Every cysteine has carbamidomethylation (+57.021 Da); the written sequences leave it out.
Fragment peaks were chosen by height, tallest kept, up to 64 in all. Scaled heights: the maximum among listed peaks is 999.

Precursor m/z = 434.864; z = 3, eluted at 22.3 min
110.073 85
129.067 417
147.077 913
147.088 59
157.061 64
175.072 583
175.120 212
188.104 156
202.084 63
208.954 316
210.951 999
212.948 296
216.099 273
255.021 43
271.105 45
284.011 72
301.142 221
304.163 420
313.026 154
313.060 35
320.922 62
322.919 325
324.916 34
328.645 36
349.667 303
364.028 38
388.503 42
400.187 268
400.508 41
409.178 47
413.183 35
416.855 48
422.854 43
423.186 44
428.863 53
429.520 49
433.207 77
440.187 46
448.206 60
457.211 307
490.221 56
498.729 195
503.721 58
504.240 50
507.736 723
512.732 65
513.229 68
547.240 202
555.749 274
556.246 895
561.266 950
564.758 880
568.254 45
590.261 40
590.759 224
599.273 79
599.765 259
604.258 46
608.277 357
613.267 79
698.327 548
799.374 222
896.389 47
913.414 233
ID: SSNTNTHGAEER
Probability: 99%
Modified residues: none | Elemental formula: C49H79N19O23 | Calculated monoisotopic mass: 1301.5596 Da | Backbone bonds with an ion: 11 of 11 | Protein match: Probable methyltransferase-like protein 25 (METTL25, Q8N6Q8) | Residues: 205-216
Peak annotations:
561.266	y5
147.077	a2
556.246	y10-NH3 2+
564.758	y10 2+
507.736	y9 2+
175.072	b2
698.327	y6
304.163	y2
129.067	int. GA
608.277	y11 2+
457.211	y8 2+
349.667	y6 2+
555.749	y10-H2O 2+
216.099	int. NT
400.187	y7 2+
599.765	y11-NH3 2+
913.414	y8
799.374	y7
175.120	y1
498.729	y9-H2O 2+
188.104	int. NT-CO
110.073	imm(H)
599.273	y11-H2O 2+
433.207	y3
157.061	b2-H2O
202.084	int. SN
448.206	y8-H2O 2+
428.863	parent-H2O 3+
504.240	y4
896.389	y8-NH3
271.105	b3-H2O

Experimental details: Organism(s): Homo sapiens. MS2 fragmentation method: HCD.